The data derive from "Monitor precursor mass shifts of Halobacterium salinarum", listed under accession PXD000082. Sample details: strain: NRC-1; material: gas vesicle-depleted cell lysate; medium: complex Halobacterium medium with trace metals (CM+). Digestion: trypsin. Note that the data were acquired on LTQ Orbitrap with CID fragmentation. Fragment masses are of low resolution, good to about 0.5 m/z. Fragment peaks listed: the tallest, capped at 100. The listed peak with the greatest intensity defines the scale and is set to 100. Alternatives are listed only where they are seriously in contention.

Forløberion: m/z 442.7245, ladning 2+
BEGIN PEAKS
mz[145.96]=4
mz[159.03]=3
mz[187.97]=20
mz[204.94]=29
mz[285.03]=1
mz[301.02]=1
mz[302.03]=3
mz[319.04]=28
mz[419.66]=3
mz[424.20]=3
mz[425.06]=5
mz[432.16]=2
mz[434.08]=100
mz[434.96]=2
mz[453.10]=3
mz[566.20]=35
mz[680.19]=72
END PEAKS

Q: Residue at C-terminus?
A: W (tryptophan).

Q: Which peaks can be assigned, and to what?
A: 159.03 -> immonium W | 187.97 -> y1-NH3 | 204.94 -> y1 | 285.03 -> b2 | 301.02 -> y2-H2O | 302.03 -> y2-NH3 | 319.04 -> y2 | 425.06 -> a4 | 432.16 -> y3 | 434.08 -> parent-H2O 2+ | 453.10 -> b4 | 566.20 -> b5 | 680.19 -> b6

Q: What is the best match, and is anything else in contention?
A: HFPAINW - 98%

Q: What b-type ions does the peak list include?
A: b2, b4, b5 and b6.